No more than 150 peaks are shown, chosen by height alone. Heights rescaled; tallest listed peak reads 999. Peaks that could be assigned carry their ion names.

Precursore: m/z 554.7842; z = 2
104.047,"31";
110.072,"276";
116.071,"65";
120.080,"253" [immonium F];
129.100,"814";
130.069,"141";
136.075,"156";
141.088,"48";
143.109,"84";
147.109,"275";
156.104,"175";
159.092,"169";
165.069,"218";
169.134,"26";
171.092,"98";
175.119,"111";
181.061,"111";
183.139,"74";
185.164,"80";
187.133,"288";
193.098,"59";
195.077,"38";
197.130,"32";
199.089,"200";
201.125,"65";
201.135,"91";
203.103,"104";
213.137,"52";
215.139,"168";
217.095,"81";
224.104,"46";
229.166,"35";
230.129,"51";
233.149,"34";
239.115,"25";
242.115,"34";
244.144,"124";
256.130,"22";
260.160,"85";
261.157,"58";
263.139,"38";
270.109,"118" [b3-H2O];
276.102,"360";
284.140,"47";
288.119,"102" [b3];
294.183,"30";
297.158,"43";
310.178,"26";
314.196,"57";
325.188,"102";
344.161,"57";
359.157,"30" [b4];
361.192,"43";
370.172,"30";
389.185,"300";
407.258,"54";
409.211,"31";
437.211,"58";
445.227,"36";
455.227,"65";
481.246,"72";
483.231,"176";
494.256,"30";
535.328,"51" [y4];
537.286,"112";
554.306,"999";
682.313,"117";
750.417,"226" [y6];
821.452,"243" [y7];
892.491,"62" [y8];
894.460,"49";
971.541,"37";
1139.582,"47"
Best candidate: [Acetyl]-SSAASQQFLK (90%)
Mods: acetylation on the N-terminus | Molecular formula: C48H77N13O17 | Error: -2.0 ppm | Share of listed intensity explained: 12% | Bonds covered: 4 of 9 | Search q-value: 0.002 | Neutral mass: 1107.554 Da | Order not fixed by the main ion series: S1-S2, S5-Q6, Q7-K10

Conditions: The protease here was trypsin.